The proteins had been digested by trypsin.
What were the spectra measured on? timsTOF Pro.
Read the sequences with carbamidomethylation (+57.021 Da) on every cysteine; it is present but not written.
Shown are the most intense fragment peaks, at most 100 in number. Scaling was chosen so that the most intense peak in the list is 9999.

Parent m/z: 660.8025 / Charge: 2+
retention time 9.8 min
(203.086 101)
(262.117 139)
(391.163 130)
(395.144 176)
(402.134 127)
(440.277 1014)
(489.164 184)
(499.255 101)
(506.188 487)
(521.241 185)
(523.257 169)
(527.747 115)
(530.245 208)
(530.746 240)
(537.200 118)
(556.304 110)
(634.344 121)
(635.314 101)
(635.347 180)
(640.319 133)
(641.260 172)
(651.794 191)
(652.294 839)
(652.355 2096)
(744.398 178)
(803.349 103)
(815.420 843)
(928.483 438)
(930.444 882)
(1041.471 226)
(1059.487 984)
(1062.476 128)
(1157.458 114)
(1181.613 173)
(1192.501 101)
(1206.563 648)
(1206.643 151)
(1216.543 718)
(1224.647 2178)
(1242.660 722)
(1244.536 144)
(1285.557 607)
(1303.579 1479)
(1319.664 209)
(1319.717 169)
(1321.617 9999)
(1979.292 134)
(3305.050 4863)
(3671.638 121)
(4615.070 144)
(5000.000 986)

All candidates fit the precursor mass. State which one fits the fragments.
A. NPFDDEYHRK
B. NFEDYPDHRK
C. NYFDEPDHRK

B fits best.

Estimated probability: 99%
Interpreted peaks:
b2 262.117
b3 391.163
y3 440.277
b4-NH3 489.164
b4 506.188
y8-H2O++ 521.241
y8++ 530.245
y8++ isotope 530.746
y5-H2O 634.344
precursor-H2O++ 651.794
precursor-NH3++ 652.294
y5 652.355
y6 815.420
y7 930.444
y8-H2O 1041.471
y8 1059.487
b9-NH3 1157.458
y9 1206.563